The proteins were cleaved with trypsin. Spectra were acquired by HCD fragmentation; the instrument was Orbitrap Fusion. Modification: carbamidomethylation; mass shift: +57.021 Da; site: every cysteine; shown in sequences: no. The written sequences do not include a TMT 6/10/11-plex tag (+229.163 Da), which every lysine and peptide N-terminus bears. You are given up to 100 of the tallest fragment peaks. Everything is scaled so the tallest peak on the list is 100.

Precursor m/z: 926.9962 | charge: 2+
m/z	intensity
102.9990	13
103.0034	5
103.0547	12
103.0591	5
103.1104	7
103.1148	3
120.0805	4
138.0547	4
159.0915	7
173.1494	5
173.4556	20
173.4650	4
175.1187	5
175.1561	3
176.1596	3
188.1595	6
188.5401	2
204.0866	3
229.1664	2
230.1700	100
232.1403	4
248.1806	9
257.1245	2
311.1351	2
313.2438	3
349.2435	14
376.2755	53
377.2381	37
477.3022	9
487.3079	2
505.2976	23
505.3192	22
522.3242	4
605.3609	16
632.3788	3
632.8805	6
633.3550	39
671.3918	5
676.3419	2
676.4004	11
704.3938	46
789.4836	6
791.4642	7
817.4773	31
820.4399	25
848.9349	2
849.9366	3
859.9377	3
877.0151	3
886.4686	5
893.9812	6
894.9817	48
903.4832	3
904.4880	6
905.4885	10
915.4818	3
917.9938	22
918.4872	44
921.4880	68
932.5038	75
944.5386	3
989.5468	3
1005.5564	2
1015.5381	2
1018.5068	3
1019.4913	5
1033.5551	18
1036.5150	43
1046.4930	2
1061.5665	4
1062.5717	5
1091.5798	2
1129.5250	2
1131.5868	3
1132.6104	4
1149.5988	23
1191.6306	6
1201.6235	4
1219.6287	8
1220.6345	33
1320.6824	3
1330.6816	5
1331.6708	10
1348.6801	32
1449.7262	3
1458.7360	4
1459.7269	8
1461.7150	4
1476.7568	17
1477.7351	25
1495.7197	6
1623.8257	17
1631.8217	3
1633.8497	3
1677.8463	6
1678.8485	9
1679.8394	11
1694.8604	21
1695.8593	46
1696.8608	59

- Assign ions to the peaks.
  y1 +K 376.2755
y2 +E 505.3192
y4 +WE 820.4399
y5 +T 921.4880
y6 +D 1036.5150
y7 +I 1149.5988
y8 +A 1220.6345
y10 +QQ 1476.7568
b1 +F 377.2381
b2 +Q 505.2976
b3 +Q 633.3550
b4 +A 704.3938
b5 +I 817.4773
b6 +D 932.5038
b7 +T 1033.5551
b8 +W 1219.6287
b9 +E 1348.6801
y2-H2O 487.3079
y5-H2O 903.4832
y6-H2O 1018.5068
y6-NH3 1019.4913
y7-H2O 1131.5868
y10-H2O 1458.7360
b6-NH3 915.4818
b7-H2O 1015.5381
b8-H2O 1201.6235
a1 349.2435
a2 477.3022
a3 605.3609
a4 676.4004
a5 789.4836
a7 1005.5564
a8 1191.6306
a9 1320.6824
prec-H2O++ 917.9938
prec-NH3++ 918.4872
internal QQ 257.1245
imm. F 120.0805
imm. W 159.0915
intact tag 230.1700

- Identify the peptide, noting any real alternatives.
  FQQAIDTWEEK [99%]